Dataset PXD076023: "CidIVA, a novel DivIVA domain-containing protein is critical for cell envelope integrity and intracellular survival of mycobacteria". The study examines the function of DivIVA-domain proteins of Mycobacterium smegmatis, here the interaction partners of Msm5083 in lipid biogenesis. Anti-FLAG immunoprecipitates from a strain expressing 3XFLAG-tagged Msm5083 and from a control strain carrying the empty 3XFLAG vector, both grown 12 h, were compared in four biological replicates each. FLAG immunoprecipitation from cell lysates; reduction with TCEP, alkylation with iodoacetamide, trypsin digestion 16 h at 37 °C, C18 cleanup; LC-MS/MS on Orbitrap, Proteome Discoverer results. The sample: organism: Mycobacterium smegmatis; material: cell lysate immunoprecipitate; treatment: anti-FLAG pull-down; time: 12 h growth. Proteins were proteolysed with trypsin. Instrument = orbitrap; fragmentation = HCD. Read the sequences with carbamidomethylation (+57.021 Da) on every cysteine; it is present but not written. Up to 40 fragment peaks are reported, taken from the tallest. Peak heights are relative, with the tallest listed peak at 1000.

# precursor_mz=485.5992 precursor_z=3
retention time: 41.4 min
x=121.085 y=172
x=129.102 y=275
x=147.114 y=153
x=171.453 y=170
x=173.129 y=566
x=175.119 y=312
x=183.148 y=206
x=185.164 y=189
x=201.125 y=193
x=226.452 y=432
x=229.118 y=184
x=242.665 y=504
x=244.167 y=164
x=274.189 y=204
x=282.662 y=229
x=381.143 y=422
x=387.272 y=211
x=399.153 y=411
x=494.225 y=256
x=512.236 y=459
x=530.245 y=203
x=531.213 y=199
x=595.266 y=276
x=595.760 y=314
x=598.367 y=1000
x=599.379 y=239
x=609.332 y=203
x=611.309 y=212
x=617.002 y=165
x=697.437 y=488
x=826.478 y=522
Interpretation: EDATLVEVNPLVR
Probability correct: 99%
Mods: none; Chemical formula: C63H107N17O22; Error: -1.3 ppm; Neutral mass: 1453.776 Da
Assignments: {"598.367": "y5", "826.478": "y7", "242.665": "y4++", "697.437": "y6", "512.236": "b5-H2O", "399.153": "b4-H2O", "175.119": "y1", "611.309": "b6-H2O", "387.272": "y3", "274.189": "y2", "530.245": "b5", "201.125": "int. VE-CO", "229.118": "int. VE"}